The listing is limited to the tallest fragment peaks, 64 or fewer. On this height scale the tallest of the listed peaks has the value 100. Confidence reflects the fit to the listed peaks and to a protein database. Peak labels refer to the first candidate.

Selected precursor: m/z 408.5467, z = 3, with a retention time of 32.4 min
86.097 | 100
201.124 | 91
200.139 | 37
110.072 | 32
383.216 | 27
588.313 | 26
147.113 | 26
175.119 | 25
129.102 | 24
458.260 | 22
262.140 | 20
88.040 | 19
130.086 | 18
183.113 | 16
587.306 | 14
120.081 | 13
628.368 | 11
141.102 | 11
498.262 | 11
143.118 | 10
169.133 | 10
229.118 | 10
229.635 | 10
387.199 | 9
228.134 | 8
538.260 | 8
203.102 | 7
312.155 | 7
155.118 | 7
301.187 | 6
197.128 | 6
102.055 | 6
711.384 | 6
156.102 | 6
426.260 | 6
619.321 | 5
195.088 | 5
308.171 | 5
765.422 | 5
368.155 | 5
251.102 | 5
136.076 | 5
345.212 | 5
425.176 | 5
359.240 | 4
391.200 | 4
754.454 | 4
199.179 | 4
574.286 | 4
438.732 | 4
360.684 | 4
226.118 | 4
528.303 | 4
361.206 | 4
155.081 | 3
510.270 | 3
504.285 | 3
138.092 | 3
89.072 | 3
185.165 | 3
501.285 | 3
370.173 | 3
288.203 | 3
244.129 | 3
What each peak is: imm L/I (86.10), a(1) (88.04), imm E (102.06), imm H (110.07), y(1)-18 (129.10), y(1)-17 (130.09), y(1) (147.11), PV-28 internal (169.13), HG internal (195.09), PV internal (197.13), a(2) (201.12), b(2) (229.12), y(4)^2 (229.64), y(2)-18 (244.13), y(2) (262.14), HGL internal (308.17), b(3)-18 (312.16), y(3) (361.21), TEH internal (368.16), y(7)^2 (383.22), TEHG internal (425.18), y(8)-18^2 (438.73), y(4) (458.26), y(9)^2 (498.26), y(6) (628.37), y(7) (765.42)
Match: DLTEHGLPVDK (confident)
Modified residues: none; Molecular formula: C53H86N14O19; Calculated monoisotopic mass: 1222.6194 Da; Bond coverage: 7 of 10; Protein match: Lipoxygenase family protein (MXAN_1744, Q1DBH9); Residues: 512-522; Protein's organism: Myxococcus xanthus; Order taken from the database: D1-L2, T3-E4, G6-L7

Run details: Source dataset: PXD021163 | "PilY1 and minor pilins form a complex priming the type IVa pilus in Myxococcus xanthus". Taxonomy: Myxococcus xanthus DK 1622. Experimental condition: strain: DK1622 derivative. Digestion protease: trypsin. MS/MS acquired on Q Exactive.